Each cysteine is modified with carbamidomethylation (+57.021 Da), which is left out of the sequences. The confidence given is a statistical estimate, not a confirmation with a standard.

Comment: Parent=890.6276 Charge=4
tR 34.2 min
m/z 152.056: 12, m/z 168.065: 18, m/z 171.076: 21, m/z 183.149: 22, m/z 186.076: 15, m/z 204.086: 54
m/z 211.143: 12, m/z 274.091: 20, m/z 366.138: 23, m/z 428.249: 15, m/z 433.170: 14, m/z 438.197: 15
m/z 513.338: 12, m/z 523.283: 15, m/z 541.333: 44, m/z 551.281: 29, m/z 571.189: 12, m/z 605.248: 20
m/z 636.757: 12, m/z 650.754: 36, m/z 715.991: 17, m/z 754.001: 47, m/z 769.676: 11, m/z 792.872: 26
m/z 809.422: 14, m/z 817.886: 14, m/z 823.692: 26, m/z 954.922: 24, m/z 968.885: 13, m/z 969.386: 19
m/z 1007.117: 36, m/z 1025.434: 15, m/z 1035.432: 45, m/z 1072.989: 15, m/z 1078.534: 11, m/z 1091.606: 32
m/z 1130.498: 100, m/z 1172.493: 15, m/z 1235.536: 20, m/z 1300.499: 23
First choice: GHSECPSGQSCIPILDDQCFVHPCTGVGECR
Confidence in the match: low, 60%
Precursor neutral mass: 3558.481 Da
Peak labels: 571.189 is b5, 650.754 is b12++, 754.001 is y19+++, 968.885 is y16++, 969.386 is y16++ 13C, 1025.434 is y17++, 1035.432 is y9, 1130.498 is y19++, 1172.493 is y10, 1300.499 is b12

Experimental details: The digesting enzyme was trypsin. For these spectra the fragmentation method was HCD.